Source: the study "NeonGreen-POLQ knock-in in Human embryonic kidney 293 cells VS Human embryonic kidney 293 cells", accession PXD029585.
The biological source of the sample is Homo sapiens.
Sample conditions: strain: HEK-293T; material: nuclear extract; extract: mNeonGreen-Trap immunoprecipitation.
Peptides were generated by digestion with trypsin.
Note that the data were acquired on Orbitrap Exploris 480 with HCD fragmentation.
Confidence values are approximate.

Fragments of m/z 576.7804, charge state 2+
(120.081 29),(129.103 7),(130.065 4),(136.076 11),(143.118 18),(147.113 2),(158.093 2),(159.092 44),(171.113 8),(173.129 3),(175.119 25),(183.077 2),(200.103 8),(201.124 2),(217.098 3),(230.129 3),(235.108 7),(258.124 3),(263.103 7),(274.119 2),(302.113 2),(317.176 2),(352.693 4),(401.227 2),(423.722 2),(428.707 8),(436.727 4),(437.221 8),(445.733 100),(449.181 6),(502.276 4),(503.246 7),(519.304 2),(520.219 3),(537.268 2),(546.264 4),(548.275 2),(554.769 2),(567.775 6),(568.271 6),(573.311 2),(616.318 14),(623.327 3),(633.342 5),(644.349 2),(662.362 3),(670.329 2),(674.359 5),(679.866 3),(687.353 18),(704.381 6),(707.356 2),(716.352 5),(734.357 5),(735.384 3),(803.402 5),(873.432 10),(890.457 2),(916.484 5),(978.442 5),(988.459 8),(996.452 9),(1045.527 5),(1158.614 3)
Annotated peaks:
- y1 +R, 175.119
- y4 +TSR, 519.304
- y5 +N, 633.342
- y5²⁺, 317.176
- y6 +A, 704.381
- y6²⁺, 352.693
- y7 +W, 890.457
- y7²⁺, 445.733
- y8²⁺ +D, 503.246
- b2 +FD, 263.103
- b3 +W, 449.181
- b4 +A, 520.219
- b8, 978.442
- y1-NH3, 158.093
- y3-NH3, 401.227
- y4-NH3, 502.276
- y5-NH3, 616.318
- y6-NH3, 687.353
- y7-NH3, 873.432
- y7-H2O²⁺, 436.727
- y7-NH3²⁺, 437.221
- y8-NH3, 988.459
- a2, 235.108
- p-H2O²⁺, 567.775
- p-NH3²⁺, 568.271
- int(WA-CO), 230.129
- int(WA), 258.124
- int(DW-CO), 274.119
- int(DW), 302.113
- Imm-F, 120.081
- Imm-W, 159.092
Best candidate: FDWANTSRR
Posterior probability: 0.99
Elemental formula: C50H73N17O15
Theoretical neutral mass: 1151.5472 Da
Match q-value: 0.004
Order taken from the database: T6-R8